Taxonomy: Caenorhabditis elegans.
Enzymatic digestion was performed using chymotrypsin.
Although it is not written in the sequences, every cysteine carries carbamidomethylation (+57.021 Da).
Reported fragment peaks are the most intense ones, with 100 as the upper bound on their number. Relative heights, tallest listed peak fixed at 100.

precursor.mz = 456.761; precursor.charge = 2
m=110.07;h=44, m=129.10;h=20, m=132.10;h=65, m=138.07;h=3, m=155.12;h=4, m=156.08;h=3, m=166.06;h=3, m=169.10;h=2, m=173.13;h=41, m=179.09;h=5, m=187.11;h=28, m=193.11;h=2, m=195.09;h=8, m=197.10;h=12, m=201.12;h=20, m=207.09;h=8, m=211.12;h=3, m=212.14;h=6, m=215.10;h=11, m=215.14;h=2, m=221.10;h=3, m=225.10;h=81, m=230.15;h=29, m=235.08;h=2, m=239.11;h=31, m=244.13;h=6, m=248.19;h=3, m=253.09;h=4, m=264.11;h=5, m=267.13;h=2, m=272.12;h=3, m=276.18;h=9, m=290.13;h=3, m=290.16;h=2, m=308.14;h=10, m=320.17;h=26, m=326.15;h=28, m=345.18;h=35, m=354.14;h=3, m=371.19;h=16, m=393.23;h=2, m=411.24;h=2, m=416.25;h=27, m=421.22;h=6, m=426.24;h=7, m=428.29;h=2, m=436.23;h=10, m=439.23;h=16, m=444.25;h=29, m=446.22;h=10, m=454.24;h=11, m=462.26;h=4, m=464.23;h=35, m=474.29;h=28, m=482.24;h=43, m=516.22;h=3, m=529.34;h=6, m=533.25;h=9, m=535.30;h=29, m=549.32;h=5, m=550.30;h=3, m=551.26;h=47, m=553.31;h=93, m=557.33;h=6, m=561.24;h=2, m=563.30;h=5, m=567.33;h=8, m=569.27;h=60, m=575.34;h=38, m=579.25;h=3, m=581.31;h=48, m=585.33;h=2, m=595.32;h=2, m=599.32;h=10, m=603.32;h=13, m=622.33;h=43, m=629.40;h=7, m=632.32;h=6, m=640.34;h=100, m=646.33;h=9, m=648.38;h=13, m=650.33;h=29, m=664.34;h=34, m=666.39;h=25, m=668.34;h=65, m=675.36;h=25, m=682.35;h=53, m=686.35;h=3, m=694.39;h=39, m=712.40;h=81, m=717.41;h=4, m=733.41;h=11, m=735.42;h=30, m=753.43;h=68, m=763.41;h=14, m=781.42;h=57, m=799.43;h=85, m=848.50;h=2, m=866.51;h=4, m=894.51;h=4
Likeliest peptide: ISHTKDVL - 0.99
Molecular formula: C40H69N11O13; Monoisotopic mass: 911.5076 Da; Intensity explained: 44%; Backbone bonds with an ion: 7 of 7; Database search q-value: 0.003; Protein: Small ribosomal subunit protein RACK1 (rack-1, Q21215); Protein positions: 108-115; Organism: Caenorhabditis elegans; Precursor neutral mass: 911.507 Da
Peak labels: 110.07 = immonium H, 132.10 = y1, 173.13 = a2, 201.12 = b2, 308.14 = int SHT-H2O, 320.17 = b3-H2O, 326.15 = int SHT, 345.18 = int TKD, 411.24 = a4, 421.22 = b4-H2O, 439.23 = b4, 444.25 = int TKDV, 454.24 = int SHTK, 474.29 = y4, 482.24 = int HTKD, 549.32 = b5-H2O, 550.30 = b5-NH3, 557.33 = y5-H2O, 567.33 = b5, 575.34 = y5, 664.34 = b6-H2O, 682.35 = b6, 694.39 = y6-H2O, 712.40 = y6, 753.43 = a7, 763.41 = b7-H2O, 781.42 = b7, 799.43 = y7